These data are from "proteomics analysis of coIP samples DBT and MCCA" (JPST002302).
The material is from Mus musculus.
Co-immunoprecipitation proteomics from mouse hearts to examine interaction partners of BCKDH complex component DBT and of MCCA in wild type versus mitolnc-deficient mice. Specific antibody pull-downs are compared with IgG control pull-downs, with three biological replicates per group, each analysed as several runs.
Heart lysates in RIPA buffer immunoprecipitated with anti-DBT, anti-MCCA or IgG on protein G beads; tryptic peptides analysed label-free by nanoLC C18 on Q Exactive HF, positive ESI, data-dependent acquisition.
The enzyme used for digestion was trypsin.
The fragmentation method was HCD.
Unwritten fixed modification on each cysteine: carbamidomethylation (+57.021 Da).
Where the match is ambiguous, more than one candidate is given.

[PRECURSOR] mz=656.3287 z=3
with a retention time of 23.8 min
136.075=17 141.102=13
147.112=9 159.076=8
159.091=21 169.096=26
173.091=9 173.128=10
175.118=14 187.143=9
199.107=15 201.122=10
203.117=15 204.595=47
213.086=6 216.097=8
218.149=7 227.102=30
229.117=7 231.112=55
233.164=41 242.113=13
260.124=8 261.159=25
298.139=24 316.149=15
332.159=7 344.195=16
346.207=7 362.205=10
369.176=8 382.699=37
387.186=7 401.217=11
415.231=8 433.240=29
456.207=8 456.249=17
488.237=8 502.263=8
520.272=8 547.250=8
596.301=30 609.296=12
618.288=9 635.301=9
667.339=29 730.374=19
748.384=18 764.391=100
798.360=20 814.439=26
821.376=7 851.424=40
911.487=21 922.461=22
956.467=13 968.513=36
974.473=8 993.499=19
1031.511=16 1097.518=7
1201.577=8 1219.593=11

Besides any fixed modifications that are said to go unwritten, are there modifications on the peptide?
Negative.

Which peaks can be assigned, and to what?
{"764.391": "y7", "233.164": "a2", "851.424": "y8", "382.699": "y7^2+", "227.102": "int. PE", "596.301": "y5", "667.339": "y6", "433.240": "b4", "169.096": "int. PA", "261.159": "b2", "298.139": "int. PEA", "922.461": "y9", "730.374": "b7-H2O", "993.499": "y10", "748.384": "b7", "136.075": "Y immonium", "344.195": "b3-H2O", "316.149": "int. SLD", "199.107": "int. PE-CO", "141.102": "int. PA-CO", "956.467": "b9-H2O", "242.113": "int. TAS-H2O", "1219.593": "y12", "201.122": "y2-NH3", "362.205": "b3", "173.091": "int. TA", "618.288": "int. PAYSQA", "147.112": "y1", "159.076": "int. AS", "456.207": "int. PEAAS", "974.473": "b9", "502.263": "b5-H2O", "547.250": "int. PAYSQ", "260.124": "int. TAS", "369.176": "int. PEAA", "520.272": "b5", "1201.577": "y12-H2O", "415.231": "b4-H2O", "216.097": "int. SQ", "346.207": "y3", "332.159": "int. PAY", "229.117": "int. LD", "387.186": "int. ASLD", "218.149": "y2", "213.086": "int. DP"}

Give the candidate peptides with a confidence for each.
IFTASLDPEAASPAYSQAK [99%]

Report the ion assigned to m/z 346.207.
m/z 346.207: y3, the last 3 residues (QAK), charge 1+.

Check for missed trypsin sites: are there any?
There are none.